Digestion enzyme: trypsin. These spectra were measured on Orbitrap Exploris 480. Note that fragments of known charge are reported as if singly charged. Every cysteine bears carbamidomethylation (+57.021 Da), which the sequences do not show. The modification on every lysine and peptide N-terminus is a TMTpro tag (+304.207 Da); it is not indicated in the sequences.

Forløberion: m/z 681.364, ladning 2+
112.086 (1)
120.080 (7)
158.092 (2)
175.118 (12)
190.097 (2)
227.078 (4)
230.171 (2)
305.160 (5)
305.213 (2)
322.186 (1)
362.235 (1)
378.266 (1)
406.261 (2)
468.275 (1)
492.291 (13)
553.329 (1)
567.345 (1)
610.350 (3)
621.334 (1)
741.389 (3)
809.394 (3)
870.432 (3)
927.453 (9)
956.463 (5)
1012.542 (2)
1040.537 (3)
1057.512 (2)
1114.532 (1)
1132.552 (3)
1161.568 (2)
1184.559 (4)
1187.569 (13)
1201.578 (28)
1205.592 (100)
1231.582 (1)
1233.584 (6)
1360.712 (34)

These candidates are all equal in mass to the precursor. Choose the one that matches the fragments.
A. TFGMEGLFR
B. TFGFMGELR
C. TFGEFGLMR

A: TFGMEGLFR.

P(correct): 99%
Peak labels: {"y1+": 175.12, "y2+": 322.19, "y4+": 492.29, "y5+": 621.33, "y7+": 809.39, "y8+": 956.46, "b1+": 406.26, "b2+": 553.33, "b3+": 610.35, "b4+": 741.39, "b5+": 870.43, "b6+": 927.45, "b7+": 1040.54, "y1-NH3+": 158.09, "y2-NH3+": 305.16, "a1+": 378.27, "a7+": 1012.54, "immonium R-NH3": 112.09, "immonium F": 120.08, "intact tag": 305.21}